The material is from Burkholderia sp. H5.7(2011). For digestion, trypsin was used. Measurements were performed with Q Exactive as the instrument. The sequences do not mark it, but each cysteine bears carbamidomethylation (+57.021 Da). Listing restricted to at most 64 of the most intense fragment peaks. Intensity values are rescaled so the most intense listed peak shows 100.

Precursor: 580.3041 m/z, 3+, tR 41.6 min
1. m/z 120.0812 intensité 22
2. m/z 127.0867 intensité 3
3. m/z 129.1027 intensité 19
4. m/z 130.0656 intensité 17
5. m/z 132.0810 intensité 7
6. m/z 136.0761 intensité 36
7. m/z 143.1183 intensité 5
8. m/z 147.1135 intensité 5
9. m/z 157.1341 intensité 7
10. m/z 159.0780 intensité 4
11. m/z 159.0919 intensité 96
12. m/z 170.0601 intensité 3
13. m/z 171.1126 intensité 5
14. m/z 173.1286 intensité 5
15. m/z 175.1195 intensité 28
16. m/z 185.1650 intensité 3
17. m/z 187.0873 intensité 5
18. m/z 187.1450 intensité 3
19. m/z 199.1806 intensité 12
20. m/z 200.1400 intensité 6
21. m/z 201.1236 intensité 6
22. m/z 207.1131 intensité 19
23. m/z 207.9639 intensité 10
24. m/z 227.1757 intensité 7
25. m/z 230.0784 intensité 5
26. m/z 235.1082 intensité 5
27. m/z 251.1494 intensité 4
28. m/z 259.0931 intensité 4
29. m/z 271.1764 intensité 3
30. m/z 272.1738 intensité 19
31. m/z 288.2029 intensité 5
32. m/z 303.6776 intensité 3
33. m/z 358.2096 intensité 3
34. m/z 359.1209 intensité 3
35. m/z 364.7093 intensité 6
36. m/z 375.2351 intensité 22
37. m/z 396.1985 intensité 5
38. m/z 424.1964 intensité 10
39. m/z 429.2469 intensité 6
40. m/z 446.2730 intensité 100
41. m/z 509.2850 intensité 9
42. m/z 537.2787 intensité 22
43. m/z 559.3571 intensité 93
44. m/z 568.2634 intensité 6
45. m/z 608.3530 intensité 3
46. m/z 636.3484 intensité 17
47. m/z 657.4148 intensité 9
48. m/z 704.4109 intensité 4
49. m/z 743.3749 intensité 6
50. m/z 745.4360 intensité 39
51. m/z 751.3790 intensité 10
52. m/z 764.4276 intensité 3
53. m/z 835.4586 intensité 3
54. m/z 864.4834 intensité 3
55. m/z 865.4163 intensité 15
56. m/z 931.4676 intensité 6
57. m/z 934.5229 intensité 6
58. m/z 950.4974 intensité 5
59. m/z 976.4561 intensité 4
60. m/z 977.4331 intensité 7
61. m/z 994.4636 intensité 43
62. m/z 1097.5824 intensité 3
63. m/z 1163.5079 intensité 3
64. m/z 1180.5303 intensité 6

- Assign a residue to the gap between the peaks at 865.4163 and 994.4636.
  The gap amounts to 129.0473; the matching residue is glutamate (E) at residue mass 129.0426.

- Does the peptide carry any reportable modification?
  None.

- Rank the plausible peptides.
  TGQHLVDNEWLASIR, probability 99%

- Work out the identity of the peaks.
  175.12 y1, 288.20 y2, 375.24 y3, 446.27 y4, 559.36 y5, 745.44 y6, 159.08 b2, 424.20 b4, 537.28 b5, 636.35 b6, 751.38 b7, 865.42 b8, 994.46 b9, 1180.53 b10, 271.18 y2-NH3, 358.21 y3-NH3, 429.25 y4-NH3, 364.71 y6-NH3²⁺, 976.46 b9-H2O, 977.43 b9-NH3, 1163.51 b10-NH3, 396.20 a4, 509.29 a5, 608.35 a6, 173.13 int. SI-CO, 201.12 int. SI, 230.08 int. DN, 251.15 int. HL, 359.12 int. DNE, 159.09 imm. W

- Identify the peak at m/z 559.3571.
  The ion at m/z 559.3571 is y5, corresponding to the last 5 residues (LASIR), charge 1+.

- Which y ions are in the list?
  y1, y2, y3, y4, y5 and y6.